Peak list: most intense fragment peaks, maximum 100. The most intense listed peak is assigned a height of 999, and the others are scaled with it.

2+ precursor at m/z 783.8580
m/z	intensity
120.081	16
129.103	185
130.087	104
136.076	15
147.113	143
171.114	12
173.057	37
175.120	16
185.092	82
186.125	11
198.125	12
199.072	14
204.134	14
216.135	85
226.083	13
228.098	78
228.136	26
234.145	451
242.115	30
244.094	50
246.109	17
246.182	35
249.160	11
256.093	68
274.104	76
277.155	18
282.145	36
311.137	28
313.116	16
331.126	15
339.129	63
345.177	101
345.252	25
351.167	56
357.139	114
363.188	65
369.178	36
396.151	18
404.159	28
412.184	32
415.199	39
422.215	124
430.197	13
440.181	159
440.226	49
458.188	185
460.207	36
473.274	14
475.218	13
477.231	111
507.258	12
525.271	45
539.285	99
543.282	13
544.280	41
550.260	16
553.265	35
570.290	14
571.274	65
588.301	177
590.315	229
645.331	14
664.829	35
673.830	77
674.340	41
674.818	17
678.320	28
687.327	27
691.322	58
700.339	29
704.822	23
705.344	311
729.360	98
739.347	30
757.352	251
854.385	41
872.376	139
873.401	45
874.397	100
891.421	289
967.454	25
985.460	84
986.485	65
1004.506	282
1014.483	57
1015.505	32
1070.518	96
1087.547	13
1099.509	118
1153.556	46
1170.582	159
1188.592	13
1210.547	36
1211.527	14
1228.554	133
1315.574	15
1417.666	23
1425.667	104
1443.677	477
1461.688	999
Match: DGTTM(cam)LWDLNESK, favoured
Measured neutral mass: 1565.701 Da
Assignments: y1-H2O at 129.103; y1-NH3 at 130.087; y1 at 147.113; b2 at 173.057; y2-H2O at 216.135; y2 at 234.145; a3 at 246.109; b3-H2O at 256.093; b3 at 274.104; int NES-H2O at 313.116; int NES at 331.126; y3-H2O at 345.177; b4-H2O at 357.139; y3 at 363.188; int LWD at 415.199; y4-NH3 at 460.207; y4 at 477.231; y5 at 590.315; y6-H2O at 687.327; y6 at 705.344; y7-NH3 at 874.397; y7 at 891.421; y8 at 1004.506; b11-H2O at 1315.574

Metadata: The analysed material came from Verticillium dahliae JR2. Mycelium grown 72 h in potato dextrose medium; lysate GFP-Trap pull-down, glycine elution, chloroform-methanol precipitation, RapiGest, trypsin digestion, StageTip cleanup; nanoLC on PepMap C18 50 cm column, Q Exactive HF, HCD, label-free quantification. Recorded for this sample: strain: JR2; material: mycelium; medium: potato dextrose medium; time: 72 h growth; extract: GFP-Trap affinity pull-down. The proteins underwent trypsin digestion. Instrument | Q Exactive HF. Fragments with a clear isotope pattern were recalculated as singly charged ions.